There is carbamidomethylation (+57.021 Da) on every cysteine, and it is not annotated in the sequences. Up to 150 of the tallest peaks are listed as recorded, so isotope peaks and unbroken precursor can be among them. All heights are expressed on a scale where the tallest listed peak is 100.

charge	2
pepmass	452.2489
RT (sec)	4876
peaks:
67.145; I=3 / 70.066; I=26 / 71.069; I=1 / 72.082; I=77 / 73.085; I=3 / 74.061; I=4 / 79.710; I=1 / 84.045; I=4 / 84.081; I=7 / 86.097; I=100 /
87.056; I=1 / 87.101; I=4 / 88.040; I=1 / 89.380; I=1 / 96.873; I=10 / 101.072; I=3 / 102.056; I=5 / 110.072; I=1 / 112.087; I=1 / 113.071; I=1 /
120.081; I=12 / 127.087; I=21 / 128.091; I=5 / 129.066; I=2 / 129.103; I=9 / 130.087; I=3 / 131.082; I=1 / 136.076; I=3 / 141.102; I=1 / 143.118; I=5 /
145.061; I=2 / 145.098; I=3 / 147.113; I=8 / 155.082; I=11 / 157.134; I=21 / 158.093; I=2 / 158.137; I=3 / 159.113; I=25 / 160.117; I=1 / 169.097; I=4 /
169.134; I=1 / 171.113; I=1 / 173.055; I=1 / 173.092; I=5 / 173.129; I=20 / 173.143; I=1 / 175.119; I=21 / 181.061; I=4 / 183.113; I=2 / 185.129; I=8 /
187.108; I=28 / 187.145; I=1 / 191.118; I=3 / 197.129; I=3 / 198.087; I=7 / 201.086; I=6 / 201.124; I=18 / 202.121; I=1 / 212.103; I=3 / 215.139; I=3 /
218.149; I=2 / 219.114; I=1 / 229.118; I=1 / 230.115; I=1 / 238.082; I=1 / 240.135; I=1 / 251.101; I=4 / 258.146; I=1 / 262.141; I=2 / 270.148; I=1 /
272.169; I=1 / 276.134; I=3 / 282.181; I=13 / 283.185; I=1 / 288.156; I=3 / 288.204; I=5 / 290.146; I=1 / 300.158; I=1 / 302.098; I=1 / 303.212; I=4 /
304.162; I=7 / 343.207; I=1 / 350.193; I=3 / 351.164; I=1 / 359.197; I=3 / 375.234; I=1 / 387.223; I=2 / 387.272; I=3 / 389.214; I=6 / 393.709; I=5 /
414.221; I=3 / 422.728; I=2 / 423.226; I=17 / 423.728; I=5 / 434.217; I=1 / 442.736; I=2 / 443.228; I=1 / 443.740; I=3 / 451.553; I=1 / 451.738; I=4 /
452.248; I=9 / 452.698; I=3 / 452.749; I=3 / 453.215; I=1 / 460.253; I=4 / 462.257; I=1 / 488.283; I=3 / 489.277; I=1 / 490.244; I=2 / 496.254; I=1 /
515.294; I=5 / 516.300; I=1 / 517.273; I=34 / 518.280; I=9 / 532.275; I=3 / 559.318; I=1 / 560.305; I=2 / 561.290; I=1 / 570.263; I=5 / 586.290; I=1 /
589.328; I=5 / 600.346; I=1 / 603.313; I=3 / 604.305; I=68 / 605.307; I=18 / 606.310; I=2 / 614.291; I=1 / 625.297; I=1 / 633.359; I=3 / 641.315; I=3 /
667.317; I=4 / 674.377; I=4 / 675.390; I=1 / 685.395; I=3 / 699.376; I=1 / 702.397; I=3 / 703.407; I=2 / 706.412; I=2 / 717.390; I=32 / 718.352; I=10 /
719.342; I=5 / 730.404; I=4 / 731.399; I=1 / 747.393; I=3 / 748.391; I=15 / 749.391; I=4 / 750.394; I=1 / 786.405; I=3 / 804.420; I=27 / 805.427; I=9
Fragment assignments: y1 175.12 | y2 290.15 | y3 389.21 | y4 460.25 | y5 517.27 | y6 604.31 | y7 717.39 | y7(2+) 359.20 | y8 804.42 | b2 187.11 | b4 387.22 | y1-NH3 158.09 | y4-NH3 443.23 | y6-H2O 586.29 | y7-H2O 699.38 | y7-H2O(2+) 350.19 | y8-H2O 786.41 | y8-H2O(2+) 393.71 | b2-H2O 169.10 | b3-H2O 282.18 | a2 159.11 | prec-NH3(2+) 443.74 | prec(2+) 452.25 | internal GA-CO 101.07 | internal GA 129.07 | internal AV-CO 143.12 | internal SG 145.06 | internal AV 171.11 | internal SL-CO 173.13 | internal SL-H2O 183.11 | internal SL 201.12 | internal LSG-H2O 240.14 | internal LSG 258.15 | internal SLS 288.16 | immonium V 72.08 | immonium L/I 86.10 | immonium D 88.04 | immonium R-NH3 112.09 | immonium V iso1 73.09 | immonium L/I iso1 87.10 | a2 iso1 160.12 | b3-H2O iso1 283.19 | prec(2+) iso1 452.75 | y5 iso1 518.28 | y6 iso1 605.31 | y6 iso2 606.31 | y8 iso1 805.43
Proposed peptide: VSLSGAVDR (prob. 99%)
Monoisotopic mass: 902.4821 Da | Intensity explained: 59% | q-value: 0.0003 | Observed mass: 902.483 Da

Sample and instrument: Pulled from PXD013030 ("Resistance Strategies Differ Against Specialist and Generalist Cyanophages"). The enzyme used for digestion was trypsin. MS/MS on Q Exactive, fragmentation by HCD.